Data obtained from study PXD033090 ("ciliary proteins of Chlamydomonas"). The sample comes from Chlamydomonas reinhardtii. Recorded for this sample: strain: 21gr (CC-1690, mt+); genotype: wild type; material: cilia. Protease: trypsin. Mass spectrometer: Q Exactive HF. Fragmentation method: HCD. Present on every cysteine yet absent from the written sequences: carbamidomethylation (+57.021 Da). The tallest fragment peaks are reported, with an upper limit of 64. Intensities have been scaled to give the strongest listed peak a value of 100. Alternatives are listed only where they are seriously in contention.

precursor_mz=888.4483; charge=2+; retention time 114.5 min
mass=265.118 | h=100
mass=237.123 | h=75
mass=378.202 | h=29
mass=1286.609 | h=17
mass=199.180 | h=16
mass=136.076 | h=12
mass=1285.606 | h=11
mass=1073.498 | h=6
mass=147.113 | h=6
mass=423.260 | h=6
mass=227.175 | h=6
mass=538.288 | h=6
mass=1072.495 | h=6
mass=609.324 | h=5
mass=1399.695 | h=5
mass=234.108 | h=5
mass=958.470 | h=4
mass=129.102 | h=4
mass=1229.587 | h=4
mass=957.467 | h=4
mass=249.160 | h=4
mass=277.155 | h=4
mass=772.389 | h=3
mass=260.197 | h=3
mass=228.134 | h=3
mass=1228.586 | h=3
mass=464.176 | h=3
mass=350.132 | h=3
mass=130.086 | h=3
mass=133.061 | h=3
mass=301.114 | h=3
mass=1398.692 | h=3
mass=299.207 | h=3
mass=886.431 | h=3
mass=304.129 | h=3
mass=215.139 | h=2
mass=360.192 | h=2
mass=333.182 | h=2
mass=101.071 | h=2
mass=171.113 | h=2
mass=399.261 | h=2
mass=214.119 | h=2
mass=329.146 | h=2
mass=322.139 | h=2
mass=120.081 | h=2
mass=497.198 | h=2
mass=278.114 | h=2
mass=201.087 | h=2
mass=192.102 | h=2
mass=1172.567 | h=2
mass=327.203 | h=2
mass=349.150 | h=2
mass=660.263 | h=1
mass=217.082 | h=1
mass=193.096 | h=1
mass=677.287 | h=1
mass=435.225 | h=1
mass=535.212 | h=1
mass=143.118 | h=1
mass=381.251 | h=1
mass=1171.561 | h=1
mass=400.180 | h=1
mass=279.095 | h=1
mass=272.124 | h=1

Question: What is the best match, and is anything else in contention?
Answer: TYLIGGVDANYADYIK
Posterior probability: 99%
Other candidates: none found

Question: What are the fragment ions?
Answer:
129.102	y(1)-H2O
130.086	y(1)-NH3
136.076	imm Y
143.118	int(IG-CO)
147.113	y(1)
171.113	int(IG)
199.180	int(LI-CO)
214.119	int(GGV)
227.175	int(LI)
228.134	int(IGG)
237.123	a(2)
249.160	int(YL-CO)
260.197	y(2)
265.118	b(2)
272.124	int(GVD)
277.155	int(YL)
278.114	int(NY)
279.095	int(DY)
301.114	int(DAN)
327.203	int(IGGV)
329.146	int(GGVD)
349.150	int(ANY)
350.132	int(YAD)
360.192	b(3)-H2O
378.202	b(3)
400.180	int(VDAN)
423.260	y(3)
464.176	int(DANY)
538.288	y(4)
609.324	y(5)
772.389	y(6)
886.431	y(7)
957.467	y(8)
958.470	y(8) isotope
1072.495	y(9)
1073.498	y(9) isotope
1171.561	y(10)
1172.567	y(10) isotope
1228.586	y(11)
1229.587	y(11) isotope
1285.606	y(12)
1286.609	y(12) isotope
1398.692	y(13)

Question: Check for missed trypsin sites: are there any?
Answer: No missed cleavages.